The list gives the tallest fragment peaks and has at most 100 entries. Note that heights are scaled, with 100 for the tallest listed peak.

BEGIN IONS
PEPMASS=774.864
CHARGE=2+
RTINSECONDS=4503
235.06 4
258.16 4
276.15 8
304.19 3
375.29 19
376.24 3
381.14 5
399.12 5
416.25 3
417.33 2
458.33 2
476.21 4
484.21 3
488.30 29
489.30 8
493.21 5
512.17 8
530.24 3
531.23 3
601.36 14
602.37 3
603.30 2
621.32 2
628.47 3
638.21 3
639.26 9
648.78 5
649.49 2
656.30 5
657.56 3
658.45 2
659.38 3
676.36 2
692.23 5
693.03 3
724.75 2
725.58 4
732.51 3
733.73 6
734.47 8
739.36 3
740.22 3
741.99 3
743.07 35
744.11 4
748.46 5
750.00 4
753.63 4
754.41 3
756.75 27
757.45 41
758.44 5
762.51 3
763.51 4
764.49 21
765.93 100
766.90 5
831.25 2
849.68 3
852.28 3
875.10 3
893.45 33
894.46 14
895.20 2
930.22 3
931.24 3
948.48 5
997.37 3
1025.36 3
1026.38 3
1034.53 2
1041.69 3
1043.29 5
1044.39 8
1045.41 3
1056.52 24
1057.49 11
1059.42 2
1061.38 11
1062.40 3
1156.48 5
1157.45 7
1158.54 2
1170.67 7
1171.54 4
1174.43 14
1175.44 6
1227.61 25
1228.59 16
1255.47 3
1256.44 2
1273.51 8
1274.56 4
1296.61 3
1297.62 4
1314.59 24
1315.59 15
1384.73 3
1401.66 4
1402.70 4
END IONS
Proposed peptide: M(+15.99)SSGNYEYIIVEK (99%)
Monoisotopic mass: 1547.7178 Da; Source protein: Enoyl-CoA hydratase, mitochondrial (A0A8W8ICD2); Position in protein: 34-46; Precursor neutral mass: 1547.713 Da; Order not shown by the fragments: E12-K13
Assigned peaks: 235.06 [b2], 258.16 [y2-18], 276.15 [y2], 375.29 [y3], 376.24 [y3+i], 476.21 [b5-17], 488.30 [y4], 489.30 [y4+i], 493.21 [b5], 601.36 [y5], 602.37 [y5+i], 638.21 [b6-18], 639.26 [b6-17], 656.30 [b6], 764.49 [y6], 765.93 [prec-18^2], 893.45 [y7], 894.46 [y7+i], 930.22 [b8-18], 931.24 [b8-17], 1043.29 [b9-18], 1044.39 [b9-17], 1045.41 [b9-17+i], 1056.52 [y8], 1057.49 [y8+i], 1061.38 [b9], 1062.40 [b9+i], 1156.48 [b10-18], 1157.45 [b10-17], 1158.54 [b10-17+i], 1170.67 [y9], 1171.54 [y9+i], 1174.43 [b10], 1175.44 [b10+i], 1227.61 [y10], 1228.59 [y10+i], 1255.47 [b11-18], 1273.51 [b11], 1274.56 [b11+i], 1296.61 [y11-18], 1297.62 [y11-17], 1314.59 [y11], 1315.59 [y11+i], 1401.66 [y12]

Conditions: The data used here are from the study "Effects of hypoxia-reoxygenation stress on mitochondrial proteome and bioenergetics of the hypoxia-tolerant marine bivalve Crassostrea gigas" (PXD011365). Biological source: Magallana gigas. Conditions of this sample: material: gill mitochondria; extract: phosphoprotein-enriched mitochondrial proteins. Proteins were subjected to digestion with trypsin. Note that fragmentation was by CID. The fragment scans are low resolution (about ±0.5 m/z).